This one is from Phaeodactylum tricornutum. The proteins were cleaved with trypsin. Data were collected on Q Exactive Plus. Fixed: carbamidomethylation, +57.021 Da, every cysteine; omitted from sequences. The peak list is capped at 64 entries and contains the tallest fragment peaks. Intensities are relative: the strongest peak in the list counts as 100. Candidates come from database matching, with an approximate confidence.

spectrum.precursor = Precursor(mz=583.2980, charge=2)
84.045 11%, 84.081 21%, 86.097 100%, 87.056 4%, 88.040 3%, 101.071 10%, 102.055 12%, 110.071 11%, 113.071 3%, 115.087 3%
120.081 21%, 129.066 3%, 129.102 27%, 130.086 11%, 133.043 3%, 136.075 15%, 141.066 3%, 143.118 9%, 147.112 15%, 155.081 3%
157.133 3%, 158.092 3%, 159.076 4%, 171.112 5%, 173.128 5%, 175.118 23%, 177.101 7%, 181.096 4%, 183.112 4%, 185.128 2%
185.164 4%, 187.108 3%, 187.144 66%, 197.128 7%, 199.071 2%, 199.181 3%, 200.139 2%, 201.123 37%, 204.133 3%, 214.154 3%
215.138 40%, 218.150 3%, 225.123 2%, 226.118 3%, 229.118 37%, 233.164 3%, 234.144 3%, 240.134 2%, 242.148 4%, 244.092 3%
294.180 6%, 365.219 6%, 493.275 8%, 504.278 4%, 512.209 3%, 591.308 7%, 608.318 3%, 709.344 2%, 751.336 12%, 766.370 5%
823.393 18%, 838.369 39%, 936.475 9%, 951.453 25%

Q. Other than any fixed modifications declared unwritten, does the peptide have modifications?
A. No, none.

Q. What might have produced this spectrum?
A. TLISCSTLDR
Est. probability: 0.99

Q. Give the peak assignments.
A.
86.097,immonium L/I
88.040,immonium D
133.043,immonium C(cam)
158.092,y1-NH3
173.128,internal IS-CO
175.118,y1
183.112,internal IS-H2O
187.144,a2
197.128,b2-H2O
201.123,internal IS
215.138,b2
229.118,internal LD
504.278,y4
591.308,y5
751.336,y6
838.369,y7
951.453,y8

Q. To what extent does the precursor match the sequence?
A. Against the calculated m/z of 583.2977, the error is +0.5 ppm.

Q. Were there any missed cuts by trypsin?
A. Zero.

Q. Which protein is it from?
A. Large ribosomal subunit protein uL18c (rpl18, A0T0J4), residues 65 to 74.

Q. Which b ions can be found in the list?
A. b2.